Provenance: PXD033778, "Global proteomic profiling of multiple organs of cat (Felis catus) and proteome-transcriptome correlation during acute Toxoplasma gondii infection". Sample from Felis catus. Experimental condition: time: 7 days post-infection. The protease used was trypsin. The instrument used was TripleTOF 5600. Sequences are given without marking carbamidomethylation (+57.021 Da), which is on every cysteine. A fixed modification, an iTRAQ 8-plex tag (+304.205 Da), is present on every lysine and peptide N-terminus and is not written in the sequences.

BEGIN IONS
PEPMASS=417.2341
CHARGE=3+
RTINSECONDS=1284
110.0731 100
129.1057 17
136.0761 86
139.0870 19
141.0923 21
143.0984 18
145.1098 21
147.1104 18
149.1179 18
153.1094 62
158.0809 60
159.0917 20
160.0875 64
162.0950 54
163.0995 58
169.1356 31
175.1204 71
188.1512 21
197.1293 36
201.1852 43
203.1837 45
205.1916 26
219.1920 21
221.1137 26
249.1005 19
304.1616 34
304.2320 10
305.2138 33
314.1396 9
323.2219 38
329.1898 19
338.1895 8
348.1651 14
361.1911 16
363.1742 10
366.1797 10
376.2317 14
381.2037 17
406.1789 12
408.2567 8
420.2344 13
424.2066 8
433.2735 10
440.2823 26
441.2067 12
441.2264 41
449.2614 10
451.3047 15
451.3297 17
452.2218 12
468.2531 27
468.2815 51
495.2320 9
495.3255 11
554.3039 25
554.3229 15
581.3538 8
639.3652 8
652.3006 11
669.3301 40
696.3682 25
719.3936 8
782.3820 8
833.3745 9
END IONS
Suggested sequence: YLDIHER
Certainty: 0.90
Competing matches: -
Modified residues: only the fixed ones
Elemental formula: C49[13C]7H88N15[15N]O16
Calculated mass: 1248.6769 Da
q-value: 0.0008
Observed mass: 1248.680 Da
Annotated peaks:
* 110.0731 = Imm-H
* 136.0761 = Imm-Y
* 175.1204 = y1
* 221.1137 = y3++
* 304.1616 = y2
* 305.2138 = whole tag
* 366.1797 = internal-DIH
* 440.2823 = a1
* 441.2264 = y3
* 468.2815 = b1
* 554.3039 = y4
* 581.3538 = b2
* 652.3006 = y5-NH3
* 669.3301 = y5